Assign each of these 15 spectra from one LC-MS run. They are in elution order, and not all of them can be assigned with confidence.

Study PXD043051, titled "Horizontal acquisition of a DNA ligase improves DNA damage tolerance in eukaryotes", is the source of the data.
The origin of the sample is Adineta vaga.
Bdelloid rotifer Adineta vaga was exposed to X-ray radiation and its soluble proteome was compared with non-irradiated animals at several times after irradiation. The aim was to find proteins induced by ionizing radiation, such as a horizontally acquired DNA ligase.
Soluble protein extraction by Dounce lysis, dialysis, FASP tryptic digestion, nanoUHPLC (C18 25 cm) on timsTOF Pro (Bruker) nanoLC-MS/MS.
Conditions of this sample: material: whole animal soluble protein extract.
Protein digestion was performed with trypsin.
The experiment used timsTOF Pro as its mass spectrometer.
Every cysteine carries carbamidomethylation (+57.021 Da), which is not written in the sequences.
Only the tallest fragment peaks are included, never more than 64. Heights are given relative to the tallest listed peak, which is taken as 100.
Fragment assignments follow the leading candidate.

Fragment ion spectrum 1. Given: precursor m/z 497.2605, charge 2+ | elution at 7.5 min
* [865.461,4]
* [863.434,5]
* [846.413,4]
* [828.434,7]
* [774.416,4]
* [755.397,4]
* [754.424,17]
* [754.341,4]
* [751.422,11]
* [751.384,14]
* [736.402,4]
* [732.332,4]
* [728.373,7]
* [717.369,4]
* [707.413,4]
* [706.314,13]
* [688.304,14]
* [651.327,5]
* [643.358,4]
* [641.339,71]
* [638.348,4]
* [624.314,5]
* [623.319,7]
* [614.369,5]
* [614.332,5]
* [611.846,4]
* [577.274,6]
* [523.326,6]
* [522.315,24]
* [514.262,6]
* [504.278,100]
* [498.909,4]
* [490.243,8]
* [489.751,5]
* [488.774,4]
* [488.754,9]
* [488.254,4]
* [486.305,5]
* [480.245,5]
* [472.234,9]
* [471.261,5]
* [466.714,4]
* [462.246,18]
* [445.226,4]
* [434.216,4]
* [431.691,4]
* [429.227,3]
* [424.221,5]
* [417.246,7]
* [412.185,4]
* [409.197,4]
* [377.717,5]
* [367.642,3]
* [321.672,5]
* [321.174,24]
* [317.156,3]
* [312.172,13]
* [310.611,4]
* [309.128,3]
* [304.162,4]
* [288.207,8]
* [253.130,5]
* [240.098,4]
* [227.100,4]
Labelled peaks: b2 at 240.098, y2 at 288.207, y5-H2O²⁺ at 312.172, y5²⁺ at 321.174, y6²⁺ at 377.717, y3 at 417.246, a4 at 462.246, b4-H2O at 472.234, parent-H2O²⁺ at 488.254, parent-NH3²⁺ at 488.754, b4 at 490.243, y4 at 504.278, b5 at 577.274, y5-H2O at 623.319, y5-NH3 at 624.314, y5 at 641.339, b6-H2O at 688.304, b6 at 706.314, y6-H2O at 736.402, y6 at 754.424, y7-NH3 at 865.461
Sequence: (pyro)-EQLHSEIR
Reliability: likely

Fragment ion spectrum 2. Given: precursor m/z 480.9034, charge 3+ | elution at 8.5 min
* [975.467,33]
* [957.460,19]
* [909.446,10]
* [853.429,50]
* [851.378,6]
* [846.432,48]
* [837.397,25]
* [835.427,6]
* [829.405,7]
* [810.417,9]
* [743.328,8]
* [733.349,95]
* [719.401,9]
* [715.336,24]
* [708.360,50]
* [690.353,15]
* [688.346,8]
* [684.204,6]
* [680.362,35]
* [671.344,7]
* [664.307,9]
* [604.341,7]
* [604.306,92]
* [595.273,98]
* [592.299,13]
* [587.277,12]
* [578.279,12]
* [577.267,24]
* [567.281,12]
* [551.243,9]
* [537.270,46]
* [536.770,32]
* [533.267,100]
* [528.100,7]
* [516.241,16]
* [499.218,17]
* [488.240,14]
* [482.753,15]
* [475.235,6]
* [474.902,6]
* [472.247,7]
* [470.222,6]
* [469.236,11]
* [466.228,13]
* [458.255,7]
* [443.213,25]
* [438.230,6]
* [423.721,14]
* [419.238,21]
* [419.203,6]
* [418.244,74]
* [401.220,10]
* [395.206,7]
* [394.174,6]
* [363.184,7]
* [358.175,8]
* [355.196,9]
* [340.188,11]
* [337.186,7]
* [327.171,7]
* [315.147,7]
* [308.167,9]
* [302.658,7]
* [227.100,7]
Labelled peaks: y5²⁺ at 302.658, int(EKP-H2O) at 337.186, int(PEL) at 340.188, int(EKP) at 355.196, y6-H2O²⁺ at 358.175, y3-NH3 at 401.220, y3 at 418.244, b7²⁺ at 419.203, y7²⁺ at 423.721, int(ELEA) at 443.213, b4 at 466.228, parent-H2O³⁺ at 474.902, parent-NH3³⁺ at 475.235, y8²⁺ at 488.240, y4-NH3 at 516.241, y4 at 533.267, y9²⁺ at 536.770, b10-H2O²⁺ at 567.281, b5-H2O at 577.267, y5-NH3 at 587.277, y10-NH3²⁺ at 592.299, b5 at 595.273, y5 at 604.306, a6 at 680.362, b6-H2O at 690.353, b6 at 708.360, y6-H2O at 715.336, y6 at 733.349, y7-NH3 at 829.405, b7 at 837.397, y7 at 846.432, y8-H2O at 957.460, y8 at 975.467
Sequence: (pyro)-EEKPELEADKDR
Reliability: likely

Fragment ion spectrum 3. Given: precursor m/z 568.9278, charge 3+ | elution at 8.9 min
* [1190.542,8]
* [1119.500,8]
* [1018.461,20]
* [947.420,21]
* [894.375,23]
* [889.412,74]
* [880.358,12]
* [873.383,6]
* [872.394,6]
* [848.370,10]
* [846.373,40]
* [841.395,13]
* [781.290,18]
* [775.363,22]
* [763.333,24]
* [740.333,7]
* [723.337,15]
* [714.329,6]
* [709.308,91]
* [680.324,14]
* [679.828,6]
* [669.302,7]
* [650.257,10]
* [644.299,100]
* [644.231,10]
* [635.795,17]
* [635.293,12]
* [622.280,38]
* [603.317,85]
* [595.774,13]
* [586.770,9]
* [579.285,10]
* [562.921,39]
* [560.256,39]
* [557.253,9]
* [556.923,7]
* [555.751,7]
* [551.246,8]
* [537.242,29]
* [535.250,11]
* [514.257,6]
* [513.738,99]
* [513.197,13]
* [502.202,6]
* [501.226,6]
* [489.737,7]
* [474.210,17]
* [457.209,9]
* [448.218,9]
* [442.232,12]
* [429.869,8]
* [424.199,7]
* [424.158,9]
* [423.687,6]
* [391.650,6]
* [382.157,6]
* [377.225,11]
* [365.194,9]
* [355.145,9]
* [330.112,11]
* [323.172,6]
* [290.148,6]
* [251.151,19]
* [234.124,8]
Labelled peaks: no assignments
Sequence: not identified

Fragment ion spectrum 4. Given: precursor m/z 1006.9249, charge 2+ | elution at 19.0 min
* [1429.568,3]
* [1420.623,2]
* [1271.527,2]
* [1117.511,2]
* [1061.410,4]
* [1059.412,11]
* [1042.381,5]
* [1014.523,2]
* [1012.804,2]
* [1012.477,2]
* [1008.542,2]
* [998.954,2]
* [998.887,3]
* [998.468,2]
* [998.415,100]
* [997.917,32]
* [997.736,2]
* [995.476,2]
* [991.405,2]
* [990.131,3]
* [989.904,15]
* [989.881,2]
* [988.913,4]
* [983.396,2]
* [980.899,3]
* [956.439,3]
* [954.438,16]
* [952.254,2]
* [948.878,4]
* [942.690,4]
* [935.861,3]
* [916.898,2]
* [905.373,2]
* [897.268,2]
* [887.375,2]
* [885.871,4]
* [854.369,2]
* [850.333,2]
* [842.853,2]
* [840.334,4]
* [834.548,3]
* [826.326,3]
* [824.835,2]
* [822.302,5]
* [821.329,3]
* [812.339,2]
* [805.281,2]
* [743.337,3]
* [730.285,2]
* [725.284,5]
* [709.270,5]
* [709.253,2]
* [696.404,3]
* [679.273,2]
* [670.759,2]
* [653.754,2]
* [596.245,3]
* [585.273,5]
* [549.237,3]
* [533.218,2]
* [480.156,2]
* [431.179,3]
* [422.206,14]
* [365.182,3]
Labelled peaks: y3 at 365.182, y4 at 422.206, y5 at 585.273, b5 at 596.245, b12-NH3²⁺ at 670.759, b12²⁺ at 679.273, b6 at 725.284, y7 at 743.337, b7-NH3 at 822.302, b15²⁺ at 824.835, y16²⁺ at 885.871, y9 at 954.438, parent-H2O²⁺ at 997.917, parent-NH3²⁺ at 998.415, b9-NH3 at 1042.381, b9 at 1059.412, y12-NH3 at 1271.527
Sequence: QNSHQ(deam)ENGYPNSAYGMSK
Reliability: likely
Lower-ranked matches: QN(deam)SHQENGYPNSAYGMSK [unlikely]
Positional isomers that this scan does not fully resolve.

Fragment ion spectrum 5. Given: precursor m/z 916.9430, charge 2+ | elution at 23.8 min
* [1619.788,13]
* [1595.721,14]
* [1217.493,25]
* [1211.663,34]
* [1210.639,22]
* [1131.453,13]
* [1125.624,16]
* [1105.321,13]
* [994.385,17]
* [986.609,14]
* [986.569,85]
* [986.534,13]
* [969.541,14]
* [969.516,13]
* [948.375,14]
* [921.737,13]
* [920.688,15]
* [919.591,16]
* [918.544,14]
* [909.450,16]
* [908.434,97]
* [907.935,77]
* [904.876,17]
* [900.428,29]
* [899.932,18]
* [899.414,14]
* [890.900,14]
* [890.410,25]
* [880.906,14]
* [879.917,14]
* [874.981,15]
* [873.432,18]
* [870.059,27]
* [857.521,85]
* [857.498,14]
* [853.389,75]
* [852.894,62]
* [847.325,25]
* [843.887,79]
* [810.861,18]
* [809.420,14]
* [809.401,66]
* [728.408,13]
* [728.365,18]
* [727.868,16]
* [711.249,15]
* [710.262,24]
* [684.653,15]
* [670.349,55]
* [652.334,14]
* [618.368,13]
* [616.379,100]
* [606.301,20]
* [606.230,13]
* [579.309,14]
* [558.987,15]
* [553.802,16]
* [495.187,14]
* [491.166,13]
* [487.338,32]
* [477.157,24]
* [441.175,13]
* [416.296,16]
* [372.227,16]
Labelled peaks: no assignments
Sequence: no confident match

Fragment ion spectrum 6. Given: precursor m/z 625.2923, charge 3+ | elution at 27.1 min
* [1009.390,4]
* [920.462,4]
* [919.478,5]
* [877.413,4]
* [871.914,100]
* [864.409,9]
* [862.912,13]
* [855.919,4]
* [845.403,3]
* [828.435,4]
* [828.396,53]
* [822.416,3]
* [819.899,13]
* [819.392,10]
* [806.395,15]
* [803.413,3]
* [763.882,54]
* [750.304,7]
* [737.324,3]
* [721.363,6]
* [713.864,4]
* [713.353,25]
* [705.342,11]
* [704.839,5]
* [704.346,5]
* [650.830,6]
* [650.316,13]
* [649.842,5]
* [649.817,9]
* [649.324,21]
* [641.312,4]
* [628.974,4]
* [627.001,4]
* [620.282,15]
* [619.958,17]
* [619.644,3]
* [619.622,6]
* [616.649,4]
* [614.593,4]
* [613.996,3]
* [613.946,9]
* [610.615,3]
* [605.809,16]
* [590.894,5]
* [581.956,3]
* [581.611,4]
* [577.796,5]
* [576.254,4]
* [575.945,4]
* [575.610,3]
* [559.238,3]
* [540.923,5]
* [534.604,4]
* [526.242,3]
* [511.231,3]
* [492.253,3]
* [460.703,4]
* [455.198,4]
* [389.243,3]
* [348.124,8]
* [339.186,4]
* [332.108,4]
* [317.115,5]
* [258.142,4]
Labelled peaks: no assignments
Sequence: no peptide assigned

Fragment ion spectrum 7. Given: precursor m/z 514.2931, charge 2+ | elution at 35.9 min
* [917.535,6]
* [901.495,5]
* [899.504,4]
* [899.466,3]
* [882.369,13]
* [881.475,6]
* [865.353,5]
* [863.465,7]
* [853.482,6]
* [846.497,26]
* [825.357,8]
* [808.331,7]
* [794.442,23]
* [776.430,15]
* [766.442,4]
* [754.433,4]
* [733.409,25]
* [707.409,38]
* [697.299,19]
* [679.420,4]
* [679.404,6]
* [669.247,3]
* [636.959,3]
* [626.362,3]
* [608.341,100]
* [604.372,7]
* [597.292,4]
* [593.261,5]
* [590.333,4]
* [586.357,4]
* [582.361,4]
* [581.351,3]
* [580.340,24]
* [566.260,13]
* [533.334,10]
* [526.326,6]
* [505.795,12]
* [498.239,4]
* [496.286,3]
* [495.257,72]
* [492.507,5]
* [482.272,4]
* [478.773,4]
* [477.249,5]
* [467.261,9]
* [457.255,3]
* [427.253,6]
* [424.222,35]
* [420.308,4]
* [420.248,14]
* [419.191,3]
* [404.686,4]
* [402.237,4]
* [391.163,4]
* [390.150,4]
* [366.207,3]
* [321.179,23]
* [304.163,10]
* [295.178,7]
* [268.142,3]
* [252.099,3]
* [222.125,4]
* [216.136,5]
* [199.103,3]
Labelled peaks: no assignments
Sequence: unidentified

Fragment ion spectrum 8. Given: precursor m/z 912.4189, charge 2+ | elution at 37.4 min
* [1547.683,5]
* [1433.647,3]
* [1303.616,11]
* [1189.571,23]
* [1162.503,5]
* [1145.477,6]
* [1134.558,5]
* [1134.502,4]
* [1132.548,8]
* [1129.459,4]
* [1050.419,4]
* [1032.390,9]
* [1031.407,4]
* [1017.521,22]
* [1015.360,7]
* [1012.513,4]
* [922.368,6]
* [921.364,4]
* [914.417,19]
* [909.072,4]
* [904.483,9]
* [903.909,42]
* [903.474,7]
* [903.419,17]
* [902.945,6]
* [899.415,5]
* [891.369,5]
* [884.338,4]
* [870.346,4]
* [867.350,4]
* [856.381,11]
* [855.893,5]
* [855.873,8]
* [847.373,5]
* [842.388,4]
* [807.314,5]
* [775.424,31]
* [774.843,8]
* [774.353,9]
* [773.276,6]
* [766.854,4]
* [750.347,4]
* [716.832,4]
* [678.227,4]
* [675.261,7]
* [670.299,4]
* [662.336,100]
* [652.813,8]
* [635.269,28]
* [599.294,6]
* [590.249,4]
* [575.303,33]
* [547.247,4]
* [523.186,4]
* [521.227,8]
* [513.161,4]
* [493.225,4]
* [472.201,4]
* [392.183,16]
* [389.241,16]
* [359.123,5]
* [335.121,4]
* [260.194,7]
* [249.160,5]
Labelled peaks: a2 at 249.160, y2 at 260.194, y3 at 389.241, b3 at 392.183, b4 at 521.227, y5 at 575.303, b5 at 635.269, y6 at 662.336, b6-NH3 at 675.261, y13²⁺ at 716.832, y14²⁺ at 774.353, y7 at 775.424, b7 at 807.314, y15-NH3²⁺ at 847.373, y15²⁺ at 855.873, y15²⁺+i at 856.381, parent-H2O²⁺ at 903.419, y8 at 903.474, parent-NH3²⁺ at 903.909, b8 at 921.364, y9 at 1017.521, b9-H2O at 1031.407, b9-NH3 at 1032.390, y10 at 1132.548, a10 at 1134.502, b10-NH3 at 1145.477, b10 at 1162.503, y11 at 1189.571, y12 at 1303.616, y14 at 1547.683
Sequence: IYDQ(deam)NGDNQISGEEIK
Reliability: probable
Calculated mass: 1822.8221 Da; Order not fixed by the main ion series: G12-E13, I15-K16

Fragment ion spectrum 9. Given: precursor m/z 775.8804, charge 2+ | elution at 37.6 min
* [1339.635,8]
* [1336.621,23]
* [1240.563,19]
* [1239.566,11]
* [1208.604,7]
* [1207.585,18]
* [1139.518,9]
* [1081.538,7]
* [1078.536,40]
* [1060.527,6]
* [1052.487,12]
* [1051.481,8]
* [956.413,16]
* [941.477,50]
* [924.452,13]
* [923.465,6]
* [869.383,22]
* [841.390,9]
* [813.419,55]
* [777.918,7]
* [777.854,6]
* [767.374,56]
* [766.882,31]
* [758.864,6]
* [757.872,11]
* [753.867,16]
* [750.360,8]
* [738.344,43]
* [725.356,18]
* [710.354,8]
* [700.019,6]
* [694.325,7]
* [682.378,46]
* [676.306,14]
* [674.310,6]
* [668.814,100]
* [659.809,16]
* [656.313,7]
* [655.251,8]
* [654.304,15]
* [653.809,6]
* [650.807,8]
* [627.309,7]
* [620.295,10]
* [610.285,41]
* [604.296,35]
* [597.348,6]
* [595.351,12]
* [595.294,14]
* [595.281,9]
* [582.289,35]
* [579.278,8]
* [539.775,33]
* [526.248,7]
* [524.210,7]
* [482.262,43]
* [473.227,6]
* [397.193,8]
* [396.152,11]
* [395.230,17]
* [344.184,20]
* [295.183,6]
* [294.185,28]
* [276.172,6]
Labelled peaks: y2-H2O at 276.172, y2 at 294.185, y3 at 395.230, y4 at 482.262, b9-H2O²⁺ at 526.248, a5 at 582.289, y5 at 595.351, b5 at 610.285, y6 at 682.378, b6 at 738.344, parent-H2O²⁺ at 766.882, parent-NH3²⁺ at 767.374, y7 at 813.419, a7 at 841.390, b7 at 869.383, y8-H2O at 923.465, y8-NH3 at 924.452, y8 at 941.477, b8 at 956.413, b9-H2O at 1051.481, b11-H2O at 1239.566, b11-NH3 at 1240.563
Sequence: AIE(me)EH(ox)QMSLSTFK
Reliability: possible

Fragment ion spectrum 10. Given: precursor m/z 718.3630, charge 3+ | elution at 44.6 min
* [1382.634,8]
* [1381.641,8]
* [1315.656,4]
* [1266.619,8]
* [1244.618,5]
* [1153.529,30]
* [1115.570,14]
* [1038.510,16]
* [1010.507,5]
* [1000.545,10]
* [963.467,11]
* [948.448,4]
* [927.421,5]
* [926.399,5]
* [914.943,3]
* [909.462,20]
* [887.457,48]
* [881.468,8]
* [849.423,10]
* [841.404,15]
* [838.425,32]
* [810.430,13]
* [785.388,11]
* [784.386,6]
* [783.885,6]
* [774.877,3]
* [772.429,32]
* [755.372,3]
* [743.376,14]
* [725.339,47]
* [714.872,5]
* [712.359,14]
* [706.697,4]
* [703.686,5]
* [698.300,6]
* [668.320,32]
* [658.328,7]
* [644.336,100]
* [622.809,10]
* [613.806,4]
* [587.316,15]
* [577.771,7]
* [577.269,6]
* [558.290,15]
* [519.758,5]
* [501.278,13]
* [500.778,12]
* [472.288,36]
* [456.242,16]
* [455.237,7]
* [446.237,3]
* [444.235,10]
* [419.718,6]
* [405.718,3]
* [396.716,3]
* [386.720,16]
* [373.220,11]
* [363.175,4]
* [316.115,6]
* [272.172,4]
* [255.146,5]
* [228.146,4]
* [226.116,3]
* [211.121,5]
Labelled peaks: b2-NH3 at 211.121, b2 at 228.146, y2-NH3 at 255.146, y2 at 272.172, int(AED) at 316.115, b7²⁺ at 363.175, y3 at 373.220, y7²⁺ at 386.720, b8²⁺ at 419.718, y8²⁺ at 444.235, b9²⁺ at 455.237, b4 at 456.242, y4 at 472.288, y9²⁺ at 500.778, y9²⁺+i at 501.278, b10²⁺ at 519.758, y10²⁺ at 558.290, b11²⁺ at 577.269, b11²⁺+i at 577.771, y5 at 587.316, y11-H2O²⁺ at 613.806, y11²⁺ at 622.809, y6 at 644.336, y12²⁺ at 658.328, b6 at 668.320, parent-H2O³⁺ at 712.359, y13²⁺ at 714.872, b7 at 725.339, y14²⁺ at 743.376, b14²⁺ at 755.372, y7 at 772.429, b15-H2O²⁺ at 774.877, b15²⁺ at 783.885, b15²⁺+i at 784.386, a8 at 810.430, b8 at 838.425, b16²⁺ at 841.404, y16²⁺ at 849.423, a9 at 881.468, y8 at 887.457, b9 at 909.462, y17²⁺ at 914.943, y18²⁺ at 963.467, y9 at 1000.545, a10 at 1010.507, b10 at 1038.510, y10 at 1115.570, b11 at 1153.529, y11 at 1244.618, b12 at 1266.619, y12 at 1315.656, b13 at 1381.641, b13+i at 1382.634
Sequence: ARPMPDGLAEDIDKGDVTPR
Reliability: likely

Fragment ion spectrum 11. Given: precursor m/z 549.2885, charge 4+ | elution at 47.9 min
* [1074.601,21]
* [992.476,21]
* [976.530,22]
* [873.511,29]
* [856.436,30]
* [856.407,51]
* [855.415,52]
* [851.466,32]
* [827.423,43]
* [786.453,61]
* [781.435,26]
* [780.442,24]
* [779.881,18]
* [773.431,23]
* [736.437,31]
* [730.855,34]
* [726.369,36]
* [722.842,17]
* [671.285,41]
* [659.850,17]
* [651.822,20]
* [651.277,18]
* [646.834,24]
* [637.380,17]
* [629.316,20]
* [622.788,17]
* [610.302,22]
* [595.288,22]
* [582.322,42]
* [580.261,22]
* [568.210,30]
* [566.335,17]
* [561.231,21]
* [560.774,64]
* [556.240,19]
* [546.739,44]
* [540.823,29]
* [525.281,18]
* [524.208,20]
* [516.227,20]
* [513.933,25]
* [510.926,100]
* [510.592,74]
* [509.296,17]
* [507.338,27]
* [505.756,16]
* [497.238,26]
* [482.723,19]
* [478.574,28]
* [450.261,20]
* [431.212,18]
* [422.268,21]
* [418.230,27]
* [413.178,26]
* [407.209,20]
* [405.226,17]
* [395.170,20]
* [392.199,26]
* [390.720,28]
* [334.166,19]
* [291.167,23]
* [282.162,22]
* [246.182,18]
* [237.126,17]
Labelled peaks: y2 at 246.182, b3-NH3 at 334.166, int(MFI) at 392.199, int(EHQ) at 395.170, b10³⁺ at 407.209, b4 at 450.261, int(EEHQ) at 524.208, b9²⁺ at 560.774, b10²⁺ at 610.302, y5 at 637.380, b11²⁺ at 651.822, b6 at 726.369, b13²⁺ at 730.855, a7 at 827.423, b7 at 855.415, b8 at 992.476, y10 at 1074.601
Sequence: RGHVFEEHQVT(-h2o)GTPMFIVK
Reliability: likely
Lower-ranked matches: RGHVFEEHQVTGT(-h2o)PMFIVK [unlikely]
Positional isomers that this scan does not fully resolve.

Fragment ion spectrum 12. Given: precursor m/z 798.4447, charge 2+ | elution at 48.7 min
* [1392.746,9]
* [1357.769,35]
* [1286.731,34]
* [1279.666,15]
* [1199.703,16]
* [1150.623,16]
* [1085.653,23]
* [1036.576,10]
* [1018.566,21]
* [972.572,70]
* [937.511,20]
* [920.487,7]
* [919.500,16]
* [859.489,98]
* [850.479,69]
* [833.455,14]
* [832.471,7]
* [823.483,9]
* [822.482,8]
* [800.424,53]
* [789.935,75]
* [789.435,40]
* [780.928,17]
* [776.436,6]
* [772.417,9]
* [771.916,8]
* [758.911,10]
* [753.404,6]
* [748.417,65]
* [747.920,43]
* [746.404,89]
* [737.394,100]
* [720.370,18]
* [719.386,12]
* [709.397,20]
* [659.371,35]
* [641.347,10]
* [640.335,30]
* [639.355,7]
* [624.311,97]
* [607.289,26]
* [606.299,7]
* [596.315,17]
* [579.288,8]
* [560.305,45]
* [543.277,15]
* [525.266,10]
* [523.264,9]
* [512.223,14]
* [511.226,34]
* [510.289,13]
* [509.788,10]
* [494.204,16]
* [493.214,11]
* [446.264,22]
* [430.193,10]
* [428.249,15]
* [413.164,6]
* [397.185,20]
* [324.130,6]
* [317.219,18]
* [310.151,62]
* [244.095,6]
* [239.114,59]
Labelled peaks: no assignments
Sequence: no peptide assigned

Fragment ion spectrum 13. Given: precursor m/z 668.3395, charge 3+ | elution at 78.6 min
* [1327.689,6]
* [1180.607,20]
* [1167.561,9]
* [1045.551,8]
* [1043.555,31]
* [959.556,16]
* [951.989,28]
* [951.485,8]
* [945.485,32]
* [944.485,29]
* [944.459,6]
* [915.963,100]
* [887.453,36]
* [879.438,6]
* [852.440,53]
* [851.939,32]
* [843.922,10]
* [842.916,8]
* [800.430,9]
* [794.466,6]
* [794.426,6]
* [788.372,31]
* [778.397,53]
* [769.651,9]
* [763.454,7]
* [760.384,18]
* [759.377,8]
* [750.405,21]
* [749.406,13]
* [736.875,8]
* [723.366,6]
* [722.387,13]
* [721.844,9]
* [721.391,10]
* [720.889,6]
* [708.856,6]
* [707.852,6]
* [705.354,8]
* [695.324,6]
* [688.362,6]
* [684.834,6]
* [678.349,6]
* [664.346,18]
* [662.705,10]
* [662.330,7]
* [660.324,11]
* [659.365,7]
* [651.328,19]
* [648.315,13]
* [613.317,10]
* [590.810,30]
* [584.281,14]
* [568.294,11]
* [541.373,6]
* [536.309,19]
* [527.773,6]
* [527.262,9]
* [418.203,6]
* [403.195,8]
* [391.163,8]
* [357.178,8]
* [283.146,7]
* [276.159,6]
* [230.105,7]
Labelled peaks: y2 at 276.159, int(GAFD) at 391.163, y4 at 536.309, y10²⁺ at 590.810, y5 at 651.328, parent-H2O³⁺ at 662.330, y11²⁺ at 664.346, y12²⁺ at 720.889, y12²⁺+i at 721.391, y6 at 750.405, y13²⁺ at 778.397, y14-H2O²⁺ at 842.916, y14²⁺ at 851.939, y14²⁺+i at 852.440, y7 at 887.453, y16²⁺ at 915.963, y8 at 944.485, y8+i at 945.485, y17²⁺ at 951.485, y9 at 1043.555, y10 at 1180.607, y11 at 1327.689
Sequence: TAGAFDLFHVGHVDFLEK
Reliability: confident
Calculated mass: 2001.9949 Da; Order not fixed by the main ion series: G3-A4, F15-L16, E17-K18

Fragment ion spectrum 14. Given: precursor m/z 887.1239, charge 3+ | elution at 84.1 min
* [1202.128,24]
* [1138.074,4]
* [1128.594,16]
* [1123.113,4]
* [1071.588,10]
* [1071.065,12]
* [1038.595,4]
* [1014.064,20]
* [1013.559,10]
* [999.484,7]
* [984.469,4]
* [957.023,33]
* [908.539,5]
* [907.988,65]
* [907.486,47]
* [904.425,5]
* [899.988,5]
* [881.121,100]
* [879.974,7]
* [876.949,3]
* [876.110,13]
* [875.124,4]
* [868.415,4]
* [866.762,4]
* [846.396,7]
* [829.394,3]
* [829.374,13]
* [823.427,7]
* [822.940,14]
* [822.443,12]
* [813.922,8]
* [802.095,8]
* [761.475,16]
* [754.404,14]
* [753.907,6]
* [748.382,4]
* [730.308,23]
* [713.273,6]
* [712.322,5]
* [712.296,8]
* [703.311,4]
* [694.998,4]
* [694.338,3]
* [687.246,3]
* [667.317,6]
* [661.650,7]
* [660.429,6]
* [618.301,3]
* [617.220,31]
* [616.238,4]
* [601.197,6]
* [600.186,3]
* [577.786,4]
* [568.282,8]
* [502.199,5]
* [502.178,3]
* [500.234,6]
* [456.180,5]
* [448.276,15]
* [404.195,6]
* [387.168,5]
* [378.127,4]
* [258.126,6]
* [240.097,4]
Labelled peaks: no assignments
Sequence: no reliable match

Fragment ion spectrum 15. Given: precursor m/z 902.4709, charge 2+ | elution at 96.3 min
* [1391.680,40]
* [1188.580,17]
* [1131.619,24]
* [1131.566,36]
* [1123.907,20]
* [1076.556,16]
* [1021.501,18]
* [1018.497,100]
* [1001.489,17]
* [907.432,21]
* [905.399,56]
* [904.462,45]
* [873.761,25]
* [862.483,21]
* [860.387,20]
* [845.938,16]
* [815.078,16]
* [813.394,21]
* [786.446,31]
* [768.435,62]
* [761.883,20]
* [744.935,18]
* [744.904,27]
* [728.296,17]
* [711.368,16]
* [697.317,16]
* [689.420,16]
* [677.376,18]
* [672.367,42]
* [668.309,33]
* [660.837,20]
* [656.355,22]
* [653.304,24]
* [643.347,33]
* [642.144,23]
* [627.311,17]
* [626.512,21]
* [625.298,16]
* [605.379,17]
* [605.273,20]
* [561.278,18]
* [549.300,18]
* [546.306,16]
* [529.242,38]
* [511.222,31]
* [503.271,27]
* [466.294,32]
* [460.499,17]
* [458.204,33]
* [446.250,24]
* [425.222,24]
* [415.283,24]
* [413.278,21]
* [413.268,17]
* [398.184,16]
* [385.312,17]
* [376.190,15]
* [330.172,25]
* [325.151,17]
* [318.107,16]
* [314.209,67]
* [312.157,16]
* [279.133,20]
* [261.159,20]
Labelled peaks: b3 at 314.209, b4 at 413.278, y5 at 458.204, y6-H2O at 511.222, y6 at 529.242, b7-H2O at 768.435, b7 at 786.446, y9 at 905.399, y10 at 1018.497, y11 at 1131.566, y13 at 1391.680
Sequence: TVLVMELIYNVATSHGG
Reliability: probable
Calculated mass: 1802.9237 Da; Order not fixed by the main ion series: T1-L3, M5-E6, Y9-V11, T13-G17